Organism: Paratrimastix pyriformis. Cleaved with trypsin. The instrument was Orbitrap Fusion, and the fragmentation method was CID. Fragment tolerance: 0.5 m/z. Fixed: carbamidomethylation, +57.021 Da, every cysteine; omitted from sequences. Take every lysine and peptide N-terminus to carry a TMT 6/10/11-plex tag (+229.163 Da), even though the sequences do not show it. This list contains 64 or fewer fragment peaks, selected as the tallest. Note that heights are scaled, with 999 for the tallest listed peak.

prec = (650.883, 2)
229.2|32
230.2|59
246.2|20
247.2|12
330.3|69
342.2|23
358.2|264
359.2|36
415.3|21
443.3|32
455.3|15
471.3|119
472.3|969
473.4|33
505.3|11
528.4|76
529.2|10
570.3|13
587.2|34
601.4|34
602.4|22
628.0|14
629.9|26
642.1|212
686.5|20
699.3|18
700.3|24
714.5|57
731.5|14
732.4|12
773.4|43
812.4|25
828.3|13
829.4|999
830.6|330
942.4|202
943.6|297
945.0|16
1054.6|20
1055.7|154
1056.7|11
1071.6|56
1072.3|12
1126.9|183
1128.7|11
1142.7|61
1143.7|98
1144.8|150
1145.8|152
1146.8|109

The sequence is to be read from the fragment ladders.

The uncharged mass of the precursor at m/z 650.883 (2+) is 1299.751 Da.

Start at 19.018 (water plus a proton) and follow the y series from the C-terminus:
y2 246.2: +227.2 = a gap (could be A + R, or L/I + N, or Q + V, in either order)
y4 472.3: +226.1 = a gap (could be E + P, or L/I + L/I, in either order)
y5 587.2: +114.9 = D
y6 773.4: +186.2 = W
y8 943.6: +170.2 = a gap (could be A + V, or G + L/I, in either order)
Remaining mass between the last y ion and MH+: 357.2 = Q with the terminal +229.16

b fragments, read from the N-terminus, starting with one proton (1.007):
b1 358.2: +357.2 = Q with the terminal +229.16
b2 471.3: +113.1 = L/I
b3 528.4: +57.1 = G
b4 714.5: +186.1 = W
b5 829.4: +114.9 = D
b6 942.4: +113.0 = L/I
b7 1055.7: +113.3 = L/I
b8 1126.9: +71.2 = A
Difference between MH+ less water and the last b ion: 155.8 = R

For the matched peptide, QLGWDLIAR, the calculated mass is 1299.750 Da. The ladders do not distinguish L from I.

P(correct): 99%
What each peak is: 229.2 y2-NH3+ | 246.2 y2+ | 330.3 a1+ | 342.2 y3-NH3+ | 358.2 b1+ | 443.3 a2+ | 471.3 b2+ | 472.3 y4+ | 473.4 y4+ iso1 | 528.4 b3+ | 529.2 b3+ iso1 | 587.2 y5+ | 642.1 prec-H2O++ | 686.5 a4+ | 714.5 b4+ | 773.4 y6+ | 829.4 b5+ | 942.4 b6+ | 943.6 y8+ | 1055.7 b7+ | 1056.7 b7+ iso1 | 1126.9 b8+